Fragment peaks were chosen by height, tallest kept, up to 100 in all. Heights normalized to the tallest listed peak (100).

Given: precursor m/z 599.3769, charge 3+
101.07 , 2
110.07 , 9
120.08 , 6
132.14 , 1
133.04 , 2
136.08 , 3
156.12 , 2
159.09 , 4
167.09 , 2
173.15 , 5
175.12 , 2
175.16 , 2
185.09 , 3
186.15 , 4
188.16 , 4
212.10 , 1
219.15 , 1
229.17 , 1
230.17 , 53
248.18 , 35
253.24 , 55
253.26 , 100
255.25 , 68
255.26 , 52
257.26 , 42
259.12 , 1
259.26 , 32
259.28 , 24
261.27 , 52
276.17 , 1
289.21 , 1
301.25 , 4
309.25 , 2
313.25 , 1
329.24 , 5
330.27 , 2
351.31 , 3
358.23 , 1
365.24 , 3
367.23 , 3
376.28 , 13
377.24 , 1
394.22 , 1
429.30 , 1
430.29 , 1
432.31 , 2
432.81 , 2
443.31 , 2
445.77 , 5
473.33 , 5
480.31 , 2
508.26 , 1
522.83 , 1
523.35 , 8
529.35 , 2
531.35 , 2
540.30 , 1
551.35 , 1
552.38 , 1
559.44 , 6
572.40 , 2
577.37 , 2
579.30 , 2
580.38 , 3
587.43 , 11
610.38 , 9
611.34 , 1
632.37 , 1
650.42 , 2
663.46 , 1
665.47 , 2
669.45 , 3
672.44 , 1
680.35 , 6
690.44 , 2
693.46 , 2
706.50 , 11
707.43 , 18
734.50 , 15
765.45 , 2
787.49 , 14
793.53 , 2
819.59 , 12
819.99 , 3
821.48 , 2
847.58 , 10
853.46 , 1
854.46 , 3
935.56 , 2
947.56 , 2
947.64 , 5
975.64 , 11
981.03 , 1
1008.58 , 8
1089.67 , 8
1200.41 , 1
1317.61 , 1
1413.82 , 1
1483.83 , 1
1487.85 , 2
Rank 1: [TMT6plex]-K[TMT6plex]FIQNPSFK[TMT6plex]
Match confidence: almost certain
Formula: C77[13C]12H141N16[15N]3O19 | Monoisotopic mass: 1795.0965 Da | Bond coverage: 8 of 8 | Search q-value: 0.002 | Measured neutral mass: 1795.109 Da | Order not shown by the fragments: none
What each peak is: [(376.28, "y1"), (523.35, "y2"), (610.38, "y3"), (707.43, "y4"), (821.48, "y5"), (587.43, "b1"), (734.50, "b2"), (847.58, "b3"), (975.64, "b4"), (559.44, "a1"), (706.50, "a2"), (819.59, "a3"), (947.64, "a4"), (101.07, "imm(Q)"), (120.08, "imm(F)"), (230.17, "tag ion")]

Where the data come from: Derived from Mytilus galloprovincialis. Sample conditions: material: oocytes; multiplexed conditions: seawater control, DMSO 1.5 M, ethylene glycol 1.5 M, each cryoprotectant with flash freezing or monitored slow freezing; fraction: 8. Proteins were proteolysed with trypsin. The spectra were recorded on LTQ Orbitrap Elite.